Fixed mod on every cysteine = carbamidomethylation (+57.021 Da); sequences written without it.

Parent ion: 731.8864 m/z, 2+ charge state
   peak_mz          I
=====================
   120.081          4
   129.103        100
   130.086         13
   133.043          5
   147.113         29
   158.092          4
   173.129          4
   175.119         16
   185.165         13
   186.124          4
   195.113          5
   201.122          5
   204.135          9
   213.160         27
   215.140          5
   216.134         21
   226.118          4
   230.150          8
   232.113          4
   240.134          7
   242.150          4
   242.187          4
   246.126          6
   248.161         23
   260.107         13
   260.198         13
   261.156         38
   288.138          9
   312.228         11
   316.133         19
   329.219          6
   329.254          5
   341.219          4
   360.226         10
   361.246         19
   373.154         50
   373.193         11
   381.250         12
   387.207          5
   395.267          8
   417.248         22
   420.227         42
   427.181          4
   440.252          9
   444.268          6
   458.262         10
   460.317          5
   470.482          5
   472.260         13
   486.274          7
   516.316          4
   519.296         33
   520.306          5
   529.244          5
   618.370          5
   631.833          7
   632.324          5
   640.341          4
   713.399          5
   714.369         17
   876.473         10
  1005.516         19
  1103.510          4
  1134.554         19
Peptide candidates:
- LSKEEAEDTVITK	secure
Modifications: none; Chemical formula: C62H107N15O25; Calculated mass: 1461.7563 Da; Precursor error: +1.4 ppm; Share of listed intensity explained: 35%; Backbone bonds with an ion: 8 of 12; Measured neutral mass: 1461.758 Da
Fragment matches:
  147.11 y1
  248.16 y2
  361.25 y3
  460.32 y4
  876.47 y8
  1005.52 y9
  1134.55 y10
  631.83 y11^2
  201.12 b2
  329.22 b3
  458.26 b4
  129.10 y1-H2O
  130.09 y1-NH3
  230.15 y2-H2O
  440.25 b4-H2O
  640.34 b6-H2O
  173.13 a2

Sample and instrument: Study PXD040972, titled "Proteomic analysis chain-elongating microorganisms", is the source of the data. Conditions of this sample: organism: Clostridium kluyveri-dominated enrichment culture; material: cell pellet; medium: mineral medium. Cleaved with trypsin. The instrument was Q Exactive, and the fragmentation method was HCD.